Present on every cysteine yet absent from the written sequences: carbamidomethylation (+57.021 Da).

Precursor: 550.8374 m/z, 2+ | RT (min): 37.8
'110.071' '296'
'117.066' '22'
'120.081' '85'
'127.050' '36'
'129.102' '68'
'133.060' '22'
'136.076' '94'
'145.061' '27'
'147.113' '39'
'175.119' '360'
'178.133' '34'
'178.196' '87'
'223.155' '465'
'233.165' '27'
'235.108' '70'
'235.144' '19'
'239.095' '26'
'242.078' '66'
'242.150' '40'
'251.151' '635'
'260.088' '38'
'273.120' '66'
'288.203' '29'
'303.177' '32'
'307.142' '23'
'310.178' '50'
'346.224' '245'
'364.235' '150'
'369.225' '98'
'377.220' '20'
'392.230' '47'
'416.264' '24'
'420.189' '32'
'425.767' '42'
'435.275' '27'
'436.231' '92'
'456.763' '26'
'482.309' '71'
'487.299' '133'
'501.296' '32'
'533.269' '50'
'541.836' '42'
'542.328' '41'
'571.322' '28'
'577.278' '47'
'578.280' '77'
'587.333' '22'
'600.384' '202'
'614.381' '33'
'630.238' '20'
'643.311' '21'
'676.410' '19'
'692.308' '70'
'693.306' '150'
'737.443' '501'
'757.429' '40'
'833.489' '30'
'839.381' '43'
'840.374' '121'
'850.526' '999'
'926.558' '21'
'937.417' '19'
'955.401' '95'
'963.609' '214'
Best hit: HLLHLAIQR
Confidence: very high
Modified residues: none
Elemental formula: C50H85N17O11
Monoisotopic mass: 1099.6614 Da
Intensity explained: 70%
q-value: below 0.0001
Species: Homo sapiens
Neutral mass: 1099.660 Da
Peak labels:
'110.071' '296' <imm. H>
'117.066' '22' <?>
'120.081' '85' <?>
'127.050' '36' <?>
'129.102' '68' <?>
'133.060' '22' <?>
'136.076' '94' <?>
'145.061' '27' <?>
'147.113' '39' <?>
'175.119' '360' <y1>
'178.133' '34' <?>
'178.196' '87' <?>
'223.155' '465' <a2>
'233.165' '27' <?>
'235.108' '70' <?>
'235.144' '19' <?>
'239.095' '26' <?>
'242.078' '66' <?>
'242.150' '40' <int(IQ)>
'251.151' '635' <b2>
'260.088' '38' <?>
'273.120' '66' <?>
'288.203' '29' <?>
'303.177' '32' <y2>
'307.142' '23' <?>
'310.178' '50' <?>
'346.224' '245' <b3-H2O>
'364.235' '150' <b3>
'369.225' '98' <y6++>
'377.220' '20' <?>
'392.230' '47' <?>
'416.264' '24' <y3>
'420.189' '32' <?>
'425.767' '42' <y7++>
'435.275' '27' <int(LHLA)>
'436.231' '92' <?>
'456.763' '26' <?>
'482.309' '71' <y8++>
'487.299' '133' <y4>
'501.296' '32' <b4>
'533.269' '50' <?>
'541.836' '42' <prec-H2O++>
'542.328' '41' <prec-NH3++>
'571.322' '28' <?>
'577.278' '47' <?>
'578.280' '77' <?>
'587.333' '22' <?>
'600.384' '202' <y5>
'614.381' '33' <b5>
'630.238' '20' <?>
'643.311' '21' <?>
'676.410' '19' <?>
'692.308' '70' <?>
'693.306' '150' <?>
'737.443' '501' <y6>
'757.429' '40' <?>
'833.489' '30' <?>
'839.381' '43' <?>
'840.374' '121' <?>
'850.526' '999' <y7>
'926.558' '21' <b8>
'937.417' '19' <?>
'955.401' '95' <?>
'963.609' '214' <y8>

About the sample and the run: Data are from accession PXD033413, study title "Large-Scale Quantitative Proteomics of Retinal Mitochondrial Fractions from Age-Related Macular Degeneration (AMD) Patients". The analysed material came from Homo sapiens. Sample details: material: retinal pigment epithelium, organelle-enriched fraction; clinical group: no AMD (Minnesota Grading System stage 1). Proteins were proteolysed with trypsin. The data come from Orbitrap Fusion Lumos.